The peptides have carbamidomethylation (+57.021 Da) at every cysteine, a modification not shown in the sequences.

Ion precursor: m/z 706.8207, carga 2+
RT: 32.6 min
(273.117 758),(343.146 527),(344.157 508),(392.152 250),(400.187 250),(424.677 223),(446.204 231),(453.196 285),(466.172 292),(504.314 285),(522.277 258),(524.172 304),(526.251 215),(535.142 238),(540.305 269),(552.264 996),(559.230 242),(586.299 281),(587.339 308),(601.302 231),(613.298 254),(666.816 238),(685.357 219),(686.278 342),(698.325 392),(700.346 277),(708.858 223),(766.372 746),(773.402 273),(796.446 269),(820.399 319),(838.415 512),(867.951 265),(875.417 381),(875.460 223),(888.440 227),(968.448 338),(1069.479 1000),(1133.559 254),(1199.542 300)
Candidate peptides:
1) SQGATMADVVMM[Oxidation]R, 60%
2) SQGATMADVVM[Oxidation]MR, 40%
From protein: Endoribonuclease L-PSP (CCNA_01143, A0A0H3C8R2)
Protein positions: 86-98
Neutral mass: 1411.627 Da
Labelled peaks (best match):
273.117 → b3
344.157 → b4
453.196 → y3
552.264 → y4
587.339 → y5-CH4SO
766.372 → y6
773.402 → y7-CH4SO
968.448 → y8
1069.479 → y9

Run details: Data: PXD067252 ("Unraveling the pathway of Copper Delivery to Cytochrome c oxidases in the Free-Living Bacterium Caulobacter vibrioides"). The sample was obtained from Caulobacter vibrioides NA1000. The sample: strain: NA1000; material: whole cells. Enzymatic digestion was performed using trypsin. The experiment used timsTOF Pro as its mass spectrometer.